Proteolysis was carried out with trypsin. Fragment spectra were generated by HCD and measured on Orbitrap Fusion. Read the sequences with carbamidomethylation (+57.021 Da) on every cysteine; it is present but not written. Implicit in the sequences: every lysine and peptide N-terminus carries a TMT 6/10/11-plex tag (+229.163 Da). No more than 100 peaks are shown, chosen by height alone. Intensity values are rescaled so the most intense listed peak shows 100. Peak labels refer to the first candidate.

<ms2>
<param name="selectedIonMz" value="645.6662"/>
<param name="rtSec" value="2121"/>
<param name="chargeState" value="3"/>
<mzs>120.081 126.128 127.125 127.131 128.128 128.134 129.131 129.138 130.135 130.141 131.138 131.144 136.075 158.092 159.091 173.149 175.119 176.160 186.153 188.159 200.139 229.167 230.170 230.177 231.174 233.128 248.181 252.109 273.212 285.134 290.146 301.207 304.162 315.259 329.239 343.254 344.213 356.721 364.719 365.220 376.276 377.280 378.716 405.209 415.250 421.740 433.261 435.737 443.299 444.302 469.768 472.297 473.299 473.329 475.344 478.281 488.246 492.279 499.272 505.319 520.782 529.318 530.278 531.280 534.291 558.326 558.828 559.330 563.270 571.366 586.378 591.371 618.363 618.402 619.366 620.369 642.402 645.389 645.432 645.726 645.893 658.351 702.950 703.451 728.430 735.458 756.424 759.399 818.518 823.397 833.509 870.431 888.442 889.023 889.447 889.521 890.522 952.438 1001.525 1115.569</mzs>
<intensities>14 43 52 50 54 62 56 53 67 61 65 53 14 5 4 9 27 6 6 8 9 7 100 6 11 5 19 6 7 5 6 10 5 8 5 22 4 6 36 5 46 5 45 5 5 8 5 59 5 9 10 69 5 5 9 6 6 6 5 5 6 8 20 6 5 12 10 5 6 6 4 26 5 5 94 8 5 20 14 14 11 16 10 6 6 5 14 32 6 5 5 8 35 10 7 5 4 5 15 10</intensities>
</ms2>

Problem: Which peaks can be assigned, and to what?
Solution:
175.12,y1 +R
304.16,y2 +E
405.21,y3 +T
823.40,y7
952.44,y8 +E
343.25,b1 +L
472.30,b2 +E
619.37,b3 +F
756.42,b4 +H
378.72,b4^2
435.74,b5^2 +N
492.28,b6^2 +I
158.09,y1-NH3
488.25,y4-CH4SO
658.35,y6-CH4SO
759.40,y7-CH4SO
888.44,y8-CH4SO
1001.53,y9-CH4SO
1115.57,y10-CH4SO
315.26,a1
444.30,a2
591.37,a3
728.43,a4
120.08,immonium F
230.17,intact tag
126.13,reporter
127.13,reporter
127.13,reporter
128.13,reporter
128.13,reporter
129.13,reporter
129.14,reporter
130.14,reporter
130.14,reporter
131.14,reporter
131.14,reporter
231.17,intact tag 13C
473.30,b2 13C
620.37,b3 13C
889.45,y8-CH4SO 13C

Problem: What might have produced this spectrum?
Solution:
1) LEFHNIETGIM(ox)TER (0.99)

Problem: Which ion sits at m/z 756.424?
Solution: The ion observed at m/z 756.424 is b4. It represents the first 4 residues (LEFH), charge 1+.